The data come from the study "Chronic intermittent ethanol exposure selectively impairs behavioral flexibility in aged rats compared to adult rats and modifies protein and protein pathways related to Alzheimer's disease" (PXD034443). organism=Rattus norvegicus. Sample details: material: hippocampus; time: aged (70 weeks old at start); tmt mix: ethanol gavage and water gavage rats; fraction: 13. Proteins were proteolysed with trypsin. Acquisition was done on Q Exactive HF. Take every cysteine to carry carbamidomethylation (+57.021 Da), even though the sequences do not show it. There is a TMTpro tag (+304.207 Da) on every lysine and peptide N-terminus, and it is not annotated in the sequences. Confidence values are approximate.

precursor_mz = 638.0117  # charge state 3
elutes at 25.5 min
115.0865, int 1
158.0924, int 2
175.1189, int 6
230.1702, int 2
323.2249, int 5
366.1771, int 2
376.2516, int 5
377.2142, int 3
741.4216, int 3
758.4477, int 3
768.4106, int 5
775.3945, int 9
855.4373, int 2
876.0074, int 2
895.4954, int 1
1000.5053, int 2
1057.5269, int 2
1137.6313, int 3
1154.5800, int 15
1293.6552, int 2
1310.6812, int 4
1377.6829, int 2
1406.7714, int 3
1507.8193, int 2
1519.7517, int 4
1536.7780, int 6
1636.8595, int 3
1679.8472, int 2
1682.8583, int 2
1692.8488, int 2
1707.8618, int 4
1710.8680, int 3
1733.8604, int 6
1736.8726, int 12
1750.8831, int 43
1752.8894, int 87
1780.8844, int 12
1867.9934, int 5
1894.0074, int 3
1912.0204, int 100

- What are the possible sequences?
  #1 APERPGPQPTAETTR (99%)

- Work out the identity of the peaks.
  y1-NH3 = 158.0924 | y1 = 175.1189 | b1 = 376.2516 | y3 = 377.2142 | b4-NH3 = 741.4216 | b4 = 758.4477 | b12++ = 768.4106 | y7 = 775.3945 | b6-NH3 = 895.4954 | y9 = 1000.5053 | y10 = 1057.5269 | b8 = 1137.6313 | y11 = 1154.5800 | y12-NH3 = 1293.6552 | y12 = 1310.6812 | b11 = 1406.7714 | y14-NH3 = 1519.7517 | y14 = 1536.7780 | b13 = 1636.8595 | parent = 1912.0204

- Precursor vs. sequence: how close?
  Calculated m/z 638.0118 implies an error of -0.1 ppm.

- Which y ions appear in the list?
  y1, y3, y7, y9, y10, y11, y12 and y14.

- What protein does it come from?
  Beta-arrestin-1 (Arrb1, P29066), residues 174 to 188.

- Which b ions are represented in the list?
  b1, b4, b8, b11, b12 and b13.